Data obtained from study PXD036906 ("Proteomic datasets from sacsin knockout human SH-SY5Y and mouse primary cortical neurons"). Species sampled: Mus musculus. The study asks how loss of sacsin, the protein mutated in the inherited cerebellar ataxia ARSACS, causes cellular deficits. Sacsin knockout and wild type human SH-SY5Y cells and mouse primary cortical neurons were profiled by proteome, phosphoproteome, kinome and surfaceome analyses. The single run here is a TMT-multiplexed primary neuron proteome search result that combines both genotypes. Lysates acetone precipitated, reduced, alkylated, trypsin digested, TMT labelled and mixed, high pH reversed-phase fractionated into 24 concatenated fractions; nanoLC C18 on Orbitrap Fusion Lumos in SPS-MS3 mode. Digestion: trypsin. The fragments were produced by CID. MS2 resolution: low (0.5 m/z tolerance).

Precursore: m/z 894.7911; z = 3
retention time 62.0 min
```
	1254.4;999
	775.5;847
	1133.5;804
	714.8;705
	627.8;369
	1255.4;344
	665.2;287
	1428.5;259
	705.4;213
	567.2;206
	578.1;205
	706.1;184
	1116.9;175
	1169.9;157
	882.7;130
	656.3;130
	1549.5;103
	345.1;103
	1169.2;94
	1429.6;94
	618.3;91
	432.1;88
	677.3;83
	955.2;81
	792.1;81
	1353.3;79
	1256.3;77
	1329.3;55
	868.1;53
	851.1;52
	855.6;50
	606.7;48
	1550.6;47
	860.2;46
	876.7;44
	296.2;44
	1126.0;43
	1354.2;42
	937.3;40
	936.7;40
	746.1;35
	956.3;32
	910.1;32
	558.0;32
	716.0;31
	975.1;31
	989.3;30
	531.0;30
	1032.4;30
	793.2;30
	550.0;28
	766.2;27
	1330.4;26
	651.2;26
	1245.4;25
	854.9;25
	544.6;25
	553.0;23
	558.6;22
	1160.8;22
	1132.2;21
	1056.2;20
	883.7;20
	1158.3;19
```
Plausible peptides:
1) (+229.16)-QGYPANN(+0.98)GTPVVPTTYSSSVSGIR: fairly confident, 90%
PTMs: a TMT 6/10/11-plex tag on the N-terminus and deamidation on N7
Chemical formula: C114[13C]4H185N30[15N]O40
Mass error: +0.6 ppm
Share of listed intensity explained: 79%
Cleavages seen: 16 of 23
Observed mass: 2681.351 Da
Order taken from the database: Q1-Y3, P4-A5, P10-V11, P13-T14, G22-R24
Matched peaks:
- 345.1: y3
- 432.1: y4
- 531.0: y5
- 550.0: a3
- 567.2: b9^2
- 578.1: b3
- 618.3: y6
- 627.8: y12^2
- 665.2: b11^2
- 677.3: y13^2
- 706.1: b12-18^2 or b12-17^2
- 714.8: b12^2
- 746.1: b5
- 766.2: y15-18^2
- 775.5: y15^2
- 792.1: y8
- 793.2: y8+i
- 860.2: b6
- 955.2: y9
- 956.3: y9+i
- 975.1: b7
- 989.3: b17^2
- 1032.4: b8
- 1056.2: y10
- 1116.9: b20-18^2
- 1133.5: b9
- 1169.9: b21^2
- 1245.4: b23-18^2
- 1254.4: y12 or b23^2
- 1329.3: b11
- 1330.4: b11+i
- 1353.3: y13
- 1354.2: y13+i
- 1428.5: b12
- 1429.6: b12+i
- 1549.5: y15
- 1550.6: y15+i